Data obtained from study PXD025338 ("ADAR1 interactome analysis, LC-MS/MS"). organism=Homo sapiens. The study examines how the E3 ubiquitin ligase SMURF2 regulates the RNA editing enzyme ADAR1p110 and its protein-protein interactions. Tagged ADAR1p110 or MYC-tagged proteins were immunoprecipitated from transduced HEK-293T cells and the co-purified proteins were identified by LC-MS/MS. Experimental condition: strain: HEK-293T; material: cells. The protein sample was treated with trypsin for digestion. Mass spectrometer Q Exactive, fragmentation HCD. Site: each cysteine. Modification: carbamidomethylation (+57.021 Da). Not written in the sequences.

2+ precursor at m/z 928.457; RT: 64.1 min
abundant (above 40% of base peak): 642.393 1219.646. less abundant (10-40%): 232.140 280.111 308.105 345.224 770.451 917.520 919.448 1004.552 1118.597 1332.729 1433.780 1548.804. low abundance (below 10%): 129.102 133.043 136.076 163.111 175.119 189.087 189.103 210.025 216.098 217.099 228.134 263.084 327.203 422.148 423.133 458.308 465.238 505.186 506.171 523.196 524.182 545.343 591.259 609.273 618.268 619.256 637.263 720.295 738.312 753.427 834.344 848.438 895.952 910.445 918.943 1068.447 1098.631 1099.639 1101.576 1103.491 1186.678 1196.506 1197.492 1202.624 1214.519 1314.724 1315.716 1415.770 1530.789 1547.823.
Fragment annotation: y1 +R (175.119), y2 +G (232.140), y3 +L (345.224), y4 +L (458.308), y5 +S (545.343), y6 +P (642.393), y7 +Q (770.451), y8 +F (917.520), y9 +S (1004.552), y10 +N (1118.597), y11 +T (1219.646), y12 +L (1332.729), y13 +T (1433.780), y14 +N(deam) (1548.804), y15++ +F (848.438), b2 +CF (308.105), b3 +N(deam) (423.133), b4 +T (524.182), b5 +L (637.263), b6 +T (738.312), b10 (1214.519), y7-NH3 (753.427), y10-NH3 (1101.576), y11-NH3 (1202.624), y12-H2O (1314.724), y13-H2O (1415.770), y14-H2O (1530.789), b4-H2O (506.171), b5-H2O (619.256), b6-H2O (720.295), b7-H2O (834.344), b9-H2O (1068.447), b10-H2O (1196.506), b10-NH3 (1197.492), a1 (133.043), a2 (280.111), a5 (609.273), prec-H2O++ (919.448), internal TN (216.098), y12-H2O isotope (1315.716)
Sequence: CFN(deam)TLTNSFQPSLLGR (confidence 0.99)
PTMs: deamidation on N3
Elemental formula: C81H126N22O26S
Explained intensity: 86%
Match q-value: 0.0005
Protein: Double-stranded RNA-specific adenosine deaminase (ADAR, P55265)
Precursor neutral mass: 1854.899 Da
Residues whose order the peaks leave open: none